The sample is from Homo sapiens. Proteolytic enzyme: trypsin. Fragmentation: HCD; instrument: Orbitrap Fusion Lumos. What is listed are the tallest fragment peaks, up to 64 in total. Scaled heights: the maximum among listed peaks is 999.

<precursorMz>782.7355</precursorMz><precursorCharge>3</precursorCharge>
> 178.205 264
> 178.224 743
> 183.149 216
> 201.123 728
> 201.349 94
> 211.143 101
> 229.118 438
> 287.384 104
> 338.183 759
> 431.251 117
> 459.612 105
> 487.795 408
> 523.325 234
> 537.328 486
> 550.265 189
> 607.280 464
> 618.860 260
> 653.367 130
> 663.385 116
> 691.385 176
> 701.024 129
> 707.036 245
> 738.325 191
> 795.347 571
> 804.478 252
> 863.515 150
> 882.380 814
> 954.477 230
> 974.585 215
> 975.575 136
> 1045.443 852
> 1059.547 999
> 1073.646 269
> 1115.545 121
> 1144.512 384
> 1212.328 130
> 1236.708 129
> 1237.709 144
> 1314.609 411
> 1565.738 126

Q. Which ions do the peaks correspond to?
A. y2 +YR at 338.18, y4 +PD at 550.27, y5 +G at 607.28, y6 +M at 738.33, y7 +G at 795.35, y8 +S at 882.38, y9 +Y at 1045.44, y10 +V at 1144.51, y12 +GL at 1314.61, y16++ at 954.48, y18++ +PI at 1059.55, b2 +VE at 229.12, y19-NH3++ at 1115.55, a2 at 201.12, PI-CO internal at 183.15, PI internal at 211.14, PITK[GG]HI internal at 804.48

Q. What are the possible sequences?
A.
1. VEPITK[GG]HIGLVYSGMGPDYR (very strong)

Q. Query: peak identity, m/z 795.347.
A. The signal at m/z 795.347 corresponds to y7, namely the last 7 residues (GMGPDYR), charge 1+.

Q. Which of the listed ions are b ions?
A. b2.

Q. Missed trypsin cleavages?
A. No.

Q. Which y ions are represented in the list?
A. y2, y4, y5, y6, y7, y8, y9, y10, y12, y16 and y18.